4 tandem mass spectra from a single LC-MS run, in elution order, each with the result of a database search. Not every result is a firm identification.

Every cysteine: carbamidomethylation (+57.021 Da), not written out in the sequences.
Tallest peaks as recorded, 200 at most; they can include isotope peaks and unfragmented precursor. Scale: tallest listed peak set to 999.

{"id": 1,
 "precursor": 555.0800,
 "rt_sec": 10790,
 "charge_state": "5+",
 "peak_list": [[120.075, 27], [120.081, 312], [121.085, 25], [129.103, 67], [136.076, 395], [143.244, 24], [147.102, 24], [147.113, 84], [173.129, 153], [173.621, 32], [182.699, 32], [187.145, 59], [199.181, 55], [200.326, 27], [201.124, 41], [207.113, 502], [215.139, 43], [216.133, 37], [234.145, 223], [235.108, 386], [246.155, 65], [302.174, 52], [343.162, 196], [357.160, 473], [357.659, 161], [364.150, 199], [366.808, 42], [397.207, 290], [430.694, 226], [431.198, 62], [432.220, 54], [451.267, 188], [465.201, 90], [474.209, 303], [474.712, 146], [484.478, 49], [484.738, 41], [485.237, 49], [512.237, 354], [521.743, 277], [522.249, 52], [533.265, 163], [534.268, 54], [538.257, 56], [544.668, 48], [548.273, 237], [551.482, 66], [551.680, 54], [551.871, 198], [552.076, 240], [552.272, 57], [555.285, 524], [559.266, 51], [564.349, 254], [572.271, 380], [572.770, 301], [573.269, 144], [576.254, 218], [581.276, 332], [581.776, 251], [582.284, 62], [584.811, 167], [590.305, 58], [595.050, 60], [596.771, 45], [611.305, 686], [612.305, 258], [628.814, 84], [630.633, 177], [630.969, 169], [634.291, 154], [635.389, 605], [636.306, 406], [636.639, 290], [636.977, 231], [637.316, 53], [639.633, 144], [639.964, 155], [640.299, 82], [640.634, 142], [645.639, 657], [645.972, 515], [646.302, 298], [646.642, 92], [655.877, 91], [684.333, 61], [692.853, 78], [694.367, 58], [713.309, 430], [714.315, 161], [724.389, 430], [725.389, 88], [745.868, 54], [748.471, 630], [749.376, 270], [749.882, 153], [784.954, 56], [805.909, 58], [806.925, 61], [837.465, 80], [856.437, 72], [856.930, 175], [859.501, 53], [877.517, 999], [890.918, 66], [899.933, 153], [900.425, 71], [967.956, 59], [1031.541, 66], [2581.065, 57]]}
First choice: (carb)-DRFNHFSLTLNTNHGHILVDYSK, 99%
Peak identities:
m/z 120.081: Imm-F
m/z 121.085: Imm-F isotope
m/z 129.103: y1-H2O
m/z 136.076: Imm-Y
m/z 147.113: y1
m/z 173.129: SL-CO internal
m/z 187.145: LT-CO internal
m/z 201.124: SL internal
m/z 207.113: FS-CO internal
m/z 215.139: LT internal
m/z 216.133: y2-H2O
m/z 234.145: y2
m/z 235.108: FS internal
m/z 302.174: SLT internal
m/z 357.160: b5++
m/z 357.659: b5++ isotope
m/z 397.207: y3
m/z 430.694: b6++
m/z 431.198: b6++ isotope
m/z 465.201: b7-H2O++
m/z 474.209: b7++
m/z 474.712: b7++ isotope
m/z 512.237: y4
m/z 521.743: b8-H2O++
m/z 522.249: b8-H2O++ isotope
m/z 551.482: precursor-H2O^5
m/z 551.680: precursor-NH3^5
m/z 572.271: b9-H2O++
m/z 572.770: b9-H2O++ isotope
m/z 573.269: b9-H2O++ 2nd isotope
m/z 576.254: b4
m/z 581.276: b9++
m/z 581.776: b9++ isotope
m/z 584.811: y10++
m/z 611.305: y5
m/z 612.305: y5 isotope
m/z 628.814: b10-H2O++
m/z 645.639: b16+++
m/z 645.972: b16+++ isotope
m/z 646.302: b16+++ 2nd isotope
m/z 713.309: b5
m/z 714.315: b5 isotope
m/z 724.389: y6
m/z 725.389: y6 isotope
m/z 749.376: y13++
m/z 749.882: y13++ isotope
m/z 837.465: y7
m/z 856.437: y15++
m/z 890.918: b15-NH3++
m/z 967.956: b16++
m/z 1031.541: y9

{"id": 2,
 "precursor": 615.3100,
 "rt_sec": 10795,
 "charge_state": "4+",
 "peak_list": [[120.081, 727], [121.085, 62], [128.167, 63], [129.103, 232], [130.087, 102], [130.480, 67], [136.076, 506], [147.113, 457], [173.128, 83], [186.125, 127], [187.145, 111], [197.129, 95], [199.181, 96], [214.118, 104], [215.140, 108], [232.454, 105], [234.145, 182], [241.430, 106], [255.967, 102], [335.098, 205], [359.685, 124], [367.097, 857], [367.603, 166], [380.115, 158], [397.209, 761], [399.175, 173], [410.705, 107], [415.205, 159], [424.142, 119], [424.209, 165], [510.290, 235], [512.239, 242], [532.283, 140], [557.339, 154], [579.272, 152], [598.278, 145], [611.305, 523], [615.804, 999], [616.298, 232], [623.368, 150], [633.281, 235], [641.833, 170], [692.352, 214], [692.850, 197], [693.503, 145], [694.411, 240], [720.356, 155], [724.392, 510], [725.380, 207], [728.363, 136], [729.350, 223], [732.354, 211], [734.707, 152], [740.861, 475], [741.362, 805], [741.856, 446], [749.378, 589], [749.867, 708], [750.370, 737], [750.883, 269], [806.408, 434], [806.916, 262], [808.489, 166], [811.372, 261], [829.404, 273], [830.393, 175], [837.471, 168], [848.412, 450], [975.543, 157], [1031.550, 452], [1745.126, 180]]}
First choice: FNHFSLTLN(deam)TNHGHILVDYSK, 98%
Peak identities:
m/z 120.081: Imm-F
m/z 121.085: Imm-F isotope
m/z 129.103: y1-H2O
m/z 130.087: y1-NH3
m/z 136.076: Imm-Y
m/z 147.113: y1
m/z 187.145: LT-CO internal
m/z 197.129: LT-H2O internal
m/z 215.140: LT internal
m/z 234.145: y2
m/z 397.209: y3
m/z 399.175: b3
m/z 415.205: b7-H2O++
m/z 424.209: b7++
m/z 512.239: y4
m/z 611.305: y5
m/z 633.281: b5
m/z 641.833: y11++
m/z 692.352: y12++
m/z 692.850: y12++ isotope
m/z 724.392: y6
m/z 728.363: b6-H2O
m/z 740.861: y13-H2O++
m/z 741.362: y13-NH3++
m/z 749.867: y13++
m/z 750.370: y13++ isotope
m/z 806.408: y14++
m/z 806.916: y14++ isotope
m/z 811.372: b14++
m/z 829.404: b7-H2O
m/z 830.393: b7-NH3
m/z 837.471: y7
m/z 848.412: y15-NH3++
m/z 1031.550: y9

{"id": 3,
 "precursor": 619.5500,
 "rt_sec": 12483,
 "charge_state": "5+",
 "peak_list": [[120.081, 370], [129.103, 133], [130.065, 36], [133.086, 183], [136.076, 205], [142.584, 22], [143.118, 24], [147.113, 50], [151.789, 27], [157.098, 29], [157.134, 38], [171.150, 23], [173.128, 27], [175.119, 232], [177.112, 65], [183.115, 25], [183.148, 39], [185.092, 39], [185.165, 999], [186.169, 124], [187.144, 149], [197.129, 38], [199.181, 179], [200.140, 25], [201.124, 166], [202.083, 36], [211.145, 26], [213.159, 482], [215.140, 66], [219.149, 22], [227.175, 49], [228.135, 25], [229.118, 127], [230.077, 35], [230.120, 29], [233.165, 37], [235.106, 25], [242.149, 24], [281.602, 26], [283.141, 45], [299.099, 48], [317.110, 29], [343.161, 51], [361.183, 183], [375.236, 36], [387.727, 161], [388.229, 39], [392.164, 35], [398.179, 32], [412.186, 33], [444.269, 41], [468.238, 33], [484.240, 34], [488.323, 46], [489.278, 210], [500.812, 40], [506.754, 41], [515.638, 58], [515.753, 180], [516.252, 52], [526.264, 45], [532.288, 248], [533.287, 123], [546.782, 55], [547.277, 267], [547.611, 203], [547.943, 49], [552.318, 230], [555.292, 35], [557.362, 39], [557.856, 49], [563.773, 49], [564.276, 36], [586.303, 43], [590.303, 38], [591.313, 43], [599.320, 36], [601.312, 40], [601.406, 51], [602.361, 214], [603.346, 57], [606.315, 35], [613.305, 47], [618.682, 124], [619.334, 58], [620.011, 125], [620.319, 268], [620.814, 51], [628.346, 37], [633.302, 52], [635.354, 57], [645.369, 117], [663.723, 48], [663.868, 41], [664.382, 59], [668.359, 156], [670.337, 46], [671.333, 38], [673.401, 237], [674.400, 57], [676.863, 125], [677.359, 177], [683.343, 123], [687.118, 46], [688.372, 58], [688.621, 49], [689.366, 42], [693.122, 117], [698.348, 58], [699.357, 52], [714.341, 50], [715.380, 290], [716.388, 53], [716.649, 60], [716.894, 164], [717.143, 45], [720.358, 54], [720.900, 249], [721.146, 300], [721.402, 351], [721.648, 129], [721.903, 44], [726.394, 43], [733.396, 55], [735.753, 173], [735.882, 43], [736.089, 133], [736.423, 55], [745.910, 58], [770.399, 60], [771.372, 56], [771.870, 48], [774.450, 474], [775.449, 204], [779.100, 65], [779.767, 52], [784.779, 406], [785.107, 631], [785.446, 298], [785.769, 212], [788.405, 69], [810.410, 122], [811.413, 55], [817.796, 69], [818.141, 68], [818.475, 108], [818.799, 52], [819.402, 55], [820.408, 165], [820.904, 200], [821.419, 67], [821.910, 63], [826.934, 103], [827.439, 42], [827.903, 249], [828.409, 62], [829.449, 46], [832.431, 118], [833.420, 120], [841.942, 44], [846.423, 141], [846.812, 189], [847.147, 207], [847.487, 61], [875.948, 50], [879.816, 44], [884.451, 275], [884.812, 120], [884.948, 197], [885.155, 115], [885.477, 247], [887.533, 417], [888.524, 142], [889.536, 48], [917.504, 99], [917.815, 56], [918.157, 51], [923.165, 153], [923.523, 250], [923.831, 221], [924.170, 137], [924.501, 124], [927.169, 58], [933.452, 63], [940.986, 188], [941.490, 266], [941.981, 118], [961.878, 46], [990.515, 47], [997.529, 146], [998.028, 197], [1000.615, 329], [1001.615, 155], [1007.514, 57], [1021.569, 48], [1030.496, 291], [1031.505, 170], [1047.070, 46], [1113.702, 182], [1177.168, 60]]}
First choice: IVLDNSVFSEHRNLQNLLILTAIKADR isolated at M+1, 70%; alternatively IVLDNSVFSEHRN(deam)LQNLLILTAIKADR, 5%; alternatively IVLDNSVFSEHRNLQN(deam)LLILTAIKADR, 5%
Peak identities for the first candidate:
m/z 120.081: Imm-F
m/z 175.119: y1
m/z 185.165: a2
m/z 186.169: a2 isotope
m/z 213.159: b2
m/z 299.099: DNS-H2O internal
m/z 317.110: DNS internal
m/z 343.161: LDN internal
m/z 361.183: y3
m/z 387.727: y7++
m/z 388.229: y7++ isotope
m/z 444.269: y8++
m/z 489.278: y4
m/z 500.812: y9++
m/z 602.361: y5
m/z 663.723: y17+++
m/z 673.401: y6
m/z 674.400: y6 isotope
m/z 735.753: y19+++
m/z 736.089: y19+++ isotope
m/z 736.423: y19+++ 2nd isotope
m/z 774.450: y7
m/z 775.449: y7 isotope
m/z 784.779: y20+++
m/z 785.107: y20+++ isotope
m/z 785.446: y20+++ 2nd isotope
m/z 817.796: y21+++
m/z 846.812: y22+++
m/z 847.147: y22+++ isotope
m/z 847.487: y22+++ 2nd isotope
m/z 884.812: y23+++
m/z 887.533: y8
m/z 923.165: y24+++
m/z 990.515: b17++
m/z 1000.615: y9
m/z 1001.615: y9 isotope
m/z 1047.070: b18++
m/z 1113.702: y10

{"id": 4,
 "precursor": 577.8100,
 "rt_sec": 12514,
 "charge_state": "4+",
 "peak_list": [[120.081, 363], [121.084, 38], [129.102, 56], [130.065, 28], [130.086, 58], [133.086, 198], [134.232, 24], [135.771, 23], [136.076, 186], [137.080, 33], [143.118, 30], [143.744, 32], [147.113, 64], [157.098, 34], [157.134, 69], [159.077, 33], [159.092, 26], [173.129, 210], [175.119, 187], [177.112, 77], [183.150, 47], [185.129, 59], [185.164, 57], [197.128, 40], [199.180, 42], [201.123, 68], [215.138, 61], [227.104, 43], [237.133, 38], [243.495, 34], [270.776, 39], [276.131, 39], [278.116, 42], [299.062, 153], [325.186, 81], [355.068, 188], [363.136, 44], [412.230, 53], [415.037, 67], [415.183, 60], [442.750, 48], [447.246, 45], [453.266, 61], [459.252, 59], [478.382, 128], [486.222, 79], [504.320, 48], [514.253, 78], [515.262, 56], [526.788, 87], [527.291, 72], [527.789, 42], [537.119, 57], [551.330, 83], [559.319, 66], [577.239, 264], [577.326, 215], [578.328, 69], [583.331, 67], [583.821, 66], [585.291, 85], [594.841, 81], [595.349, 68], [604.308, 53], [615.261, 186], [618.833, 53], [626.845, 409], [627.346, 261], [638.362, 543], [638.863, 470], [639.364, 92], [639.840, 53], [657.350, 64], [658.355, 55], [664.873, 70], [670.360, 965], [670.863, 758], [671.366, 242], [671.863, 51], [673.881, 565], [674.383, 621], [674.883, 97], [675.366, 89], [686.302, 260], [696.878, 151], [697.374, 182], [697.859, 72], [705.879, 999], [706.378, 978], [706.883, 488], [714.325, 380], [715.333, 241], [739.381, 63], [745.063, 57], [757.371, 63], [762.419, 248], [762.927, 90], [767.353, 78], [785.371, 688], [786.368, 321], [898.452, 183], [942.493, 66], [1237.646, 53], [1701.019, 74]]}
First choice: VPSTEAEALASSLM(ox)GLFEKRR, 90%
Peak identities:
m/z 120.081: Imm-F
m/z 121.084: Imm-F isotope
m/z 157.134: AL-CO internal
m/z 159.077: AS internal
m/z 173.129: SL-CO internal
m/z 175.119: y1
m/z 185.129: AL internal
m/z 197.128: b2
m/z 201.123: SL internal
m/z 415.183: PSTE internal
m/z 447.246: y11+++
m/z 453.266: y7++
m/z 486.222: PSTEA internal
m/z 514.253: b5
m/z 526.788: y8++
m/z 527.291: y8++ isotope
m/z 527.789: y8++ 2nd isotope
m/z 551.330: y9-CH4SO++
m/z 583.331: y9++
m/z 585.291: b6
m/z 594.841: y10-CH4SO++
m/z 595.349: y10-CH4SO++ isotope
m/z 615.261: PSTEAE internal
m/z 626.845: y10++
m/z 627.346: y10++ isotope
m/z 638.362: y11-CH4SO++
m/z 638.863: y11-CH4SO++ isotope
m/z 639.364: y11-CH4SO++ 2nd isotope
m/z 670.360: y11++
m/z 670.863: y11++ isotope
m/z 671.366: y11++ 2nd isotope
m/z 671.863: y11++ 3rd isotope
m/z 673.881: y12-CH4SO++
m/z 674.383: y12-CH4SO++ isotope
m/z 674.883: y12-CH4SO++ 2nd isotope
m/z 696.878: y12-H2O++
m/z 697.374: y12-NH3++
m/z 705.879: y12++
m/z 706.378: y12++ isotope
m/z 706.883: y12++ 2nd isotope
m/z 714.325: b7
m/z 715.333: b7 isotope
m/z 757.371: a8
m/z 762.419: y13++
m/z 762.927: y13++ isotope
m/z 767.353: b8-H2O
m/z 785.371: b8
m/z 786.368: b8 isotope
m/z 898.452: b9

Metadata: The sample material stems from Homo sapiens. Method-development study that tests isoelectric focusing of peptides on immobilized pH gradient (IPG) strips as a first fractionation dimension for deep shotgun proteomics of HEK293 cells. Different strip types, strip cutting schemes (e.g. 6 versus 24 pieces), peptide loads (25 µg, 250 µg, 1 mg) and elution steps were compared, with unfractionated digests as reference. Digestion protease: trypsin. Fragmentation was carried out by HCD.